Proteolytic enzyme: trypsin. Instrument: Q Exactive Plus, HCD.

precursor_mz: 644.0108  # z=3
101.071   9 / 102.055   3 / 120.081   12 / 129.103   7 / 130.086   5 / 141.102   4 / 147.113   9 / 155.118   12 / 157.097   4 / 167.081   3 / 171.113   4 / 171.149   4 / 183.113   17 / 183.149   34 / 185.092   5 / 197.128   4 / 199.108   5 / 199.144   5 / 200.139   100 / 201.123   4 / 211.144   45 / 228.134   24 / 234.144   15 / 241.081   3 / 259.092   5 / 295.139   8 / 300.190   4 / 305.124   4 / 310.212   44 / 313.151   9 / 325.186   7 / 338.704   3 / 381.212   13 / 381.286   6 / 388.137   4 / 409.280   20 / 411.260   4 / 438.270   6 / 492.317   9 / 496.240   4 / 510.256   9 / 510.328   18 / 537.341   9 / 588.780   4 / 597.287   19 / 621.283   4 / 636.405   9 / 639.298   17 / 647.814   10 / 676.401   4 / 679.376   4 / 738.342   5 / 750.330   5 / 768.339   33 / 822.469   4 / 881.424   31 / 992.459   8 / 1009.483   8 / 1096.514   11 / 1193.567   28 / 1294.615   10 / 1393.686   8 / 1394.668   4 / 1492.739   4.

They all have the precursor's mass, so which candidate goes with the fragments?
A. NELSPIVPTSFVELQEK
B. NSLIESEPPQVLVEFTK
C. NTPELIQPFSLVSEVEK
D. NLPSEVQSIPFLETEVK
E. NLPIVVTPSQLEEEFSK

Candidate E, NLPIVVTPSQLEEEFSK. Ion matches (b and y): 1 for A, 1 for B, 2 for C, 3 for D and 20 for E.

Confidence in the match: very high
Labelled peaks: 147.113 y1 | 234.144 y2 | 381.212 y3 | 510.256 y4 | 639.298 y5 | 768.339 y6 | 881.424 y7 | 1009.483 y8 | 1096.514 y9 | 1193.567 y10 | 597.287 y10^2 | 1294.615 y11 | 647.814 y11^2 | 1393.686 y12 | 1492.739 y13 | 228.134 b2 | 325.186 b3 | 438.270 b4 | 537.341 b5 | 636.405 b6 | 129.103 y1-H2O | 130.086 y1-NH3 | 621.283 y5-H2O | 750.330 y6-H2O | 992.459 y8-NH3 | 496.240 y8-H2O^2 | 588.780 y10-NH3^2 | 200.139 a2 | 157.097 int PS-CO | 167.081 int PS-H2O | 171.113 int TP-CO | 171.149 int VV-CO | 183.113 int VT-H2O | 183.149 int LP-CO | 185.092 int PS | 199.108 int TP | 199.144 int VV | 201.123 int VT | 211.144 int LP | 241.081 int EE-H2O | 259.092 int EE | 295.139 int PSQ-H2O | 300.190 int VVT | 310.212 int PIV | 313.151 int PSQ | 388.137 int EEE | 409.280 int PIVV | 510.328 int PIVVT | 101.071 imm Q | 102.055 imm E | 120.081 imm F